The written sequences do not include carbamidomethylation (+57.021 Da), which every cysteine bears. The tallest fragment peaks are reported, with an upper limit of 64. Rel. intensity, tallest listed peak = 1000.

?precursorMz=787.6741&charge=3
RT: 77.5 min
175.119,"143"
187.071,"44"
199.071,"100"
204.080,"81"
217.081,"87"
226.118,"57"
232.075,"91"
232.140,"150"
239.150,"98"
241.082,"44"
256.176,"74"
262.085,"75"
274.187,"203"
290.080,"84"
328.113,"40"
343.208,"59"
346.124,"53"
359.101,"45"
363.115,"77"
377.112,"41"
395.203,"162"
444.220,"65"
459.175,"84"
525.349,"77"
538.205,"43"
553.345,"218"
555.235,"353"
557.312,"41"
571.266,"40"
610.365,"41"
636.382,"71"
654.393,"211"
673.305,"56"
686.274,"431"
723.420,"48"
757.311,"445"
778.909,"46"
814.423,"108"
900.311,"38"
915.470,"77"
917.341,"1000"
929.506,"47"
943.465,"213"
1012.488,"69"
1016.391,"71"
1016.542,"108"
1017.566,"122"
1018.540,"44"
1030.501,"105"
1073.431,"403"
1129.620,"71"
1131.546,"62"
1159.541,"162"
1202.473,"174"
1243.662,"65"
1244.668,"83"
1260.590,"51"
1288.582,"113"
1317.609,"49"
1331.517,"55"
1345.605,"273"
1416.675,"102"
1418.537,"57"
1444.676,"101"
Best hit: VRSPLTCESEEGVCAMCYGR, very high
Formula: C94H153N29O34S4
Theoretical neutral mass: 2360.0018 Da
Mass error: -0.5 ppm
Share of listed intensity explained: 85%
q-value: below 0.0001
Source protein: DNA-directed RNA polymerase subunit beta' (rpoC, Q5LMQ6)
Residues: 879-898
Observed mass: 2360.000 Da
Annotated peaks:
175.119,"143" (y1)
187.071,"44" (int. EG)
199.071,"100" (int. ES-H2O)
204.080,"81" (int. CA-CO)
217.081,"87" (int. ES)
226.118,"57" (?)
232.075,"91" (int. CA)
232.140,"150" (y2)
239.150,"98" (b2-NH3)
241.082,"44" (?)
256.176,"74" (b2)
262.085,"75" (int. TC)
274.187,"203" (?)
290.080,"84" (int. CE)
328.113,"40" (int. ESE-H2O)
343.208,"59" (b3)
346.124,"53" (int. ESE)
359.101,"45" (int. CES-H2O)
363.115,"77" (int. CAM)
377.112,"41" (int. CES)
395.203,"162" (y3)
444.220,"65" (?)
459.175,"84" (y7²⁺)
525.349,"77" (a5)
538.205,"43" (y4-NH3)
553.345,"218" (b5)
555.235,"353" (y4)
557.312,"41" (?)
571.266,"40" (b10-H2O²⁺)
610.365,"41" (?)
636.382,"71" (b6-H2O)
654.393,"211" (b6)
673.305,"56" (b12²⁺)
686.274,"431" (y5)
723.420,"48" (?)
757.311,"445" (y6)
778.909,"46" (?)
814.423,"108" (b7)
900.311,"38" (y7-NH3)
915.470,"77" (a8)
917.341,"1000" (y7)
929.506,"47" (?)
943.465,"213" (b8)
1012.488,"69" (b9-H2O)
1016.391,"71" (?)
1016.542,"108" (?)
1017.566,"122" (?)
1018.540,"44" (?)
1030.501,"105" (b9)
1073.431,"403" (y9)
1129.620,"71" (?)
1131.546,"62" (a10)
1159.541,"162" (b10)
1202.473,"174" (y10)
1243.662,"65" (?)
1244.668,"83" (?)
1260.590,"51" (a11)
1288.582,"113" (b11)
1317.609,"49" (a12)
1331.517,"55" (y11)
1345.605,"273" (b12)
1416.675,"102" (a13)
1418.537,"57" (y12)
1444.676,"101" (b13)

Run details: Species in the dataset: Alteromonas macleodii and Ruegeria pomeroyi DSS-3. Conditions of this sample: strain: DSS-3; material: cells; medium: glucose + acetate. For digestion, trypsin was used. The mass spectrometer used for acquisition was Orbitrap Fusion.